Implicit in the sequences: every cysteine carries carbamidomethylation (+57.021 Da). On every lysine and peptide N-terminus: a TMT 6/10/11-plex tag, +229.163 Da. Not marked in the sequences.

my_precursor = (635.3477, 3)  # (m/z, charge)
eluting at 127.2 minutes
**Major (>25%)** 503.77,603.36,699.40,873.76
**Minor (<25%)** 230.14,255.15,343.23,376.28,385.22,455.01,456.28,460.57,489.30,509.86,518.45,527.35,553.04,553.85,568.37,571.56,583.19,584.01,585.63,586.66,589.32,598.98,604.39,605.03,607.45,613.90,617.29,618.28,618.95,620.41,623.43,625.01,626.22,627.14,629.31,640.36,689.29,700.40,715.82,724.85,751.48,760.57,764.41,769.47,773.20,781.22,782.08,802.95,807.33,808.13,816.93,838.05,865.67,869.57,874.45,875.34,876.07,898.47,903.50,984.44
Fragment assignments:
- 527.35: y5
- 640.36: y6 +I
- 769.47: y7 +E
- 898.47: y8 +E
- 553.85: y10^2 +AD(+21.98)
- 603.36: y11^2 +V
- 343.23: b1 +I
- 699.40: b4 +LQD
- 869.57: b6 +VA
- 503.77: b7^2 +D(+21.98)
- 760.57: b12^2
- 816.93: b13^2 +L
- 715.82: b11-H2O^2 or y13-H2O^2
- 724.85: y13^2 or b11^2
- 700.40: b4 iso1
Match: ILQDVADEEIAALPR and a sodium ion in place of a proton (+21.982 Da), position not fixed by the fragments, probability 90%
Source protein: Small ribosomal subunit protein uS14m (MRPS14, O60783); Taxon: Homo sapiens; Neutral mass: 1903.021 Da

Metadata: Species: Homo sapiens. Conditions of this sample: fraction: 18. Proteolytic enzyme: trypsin. Instrument used: Orbitrap Fusion Lumos. Fragmentation used: CID. Fragment tolerance: 0.5 m/z.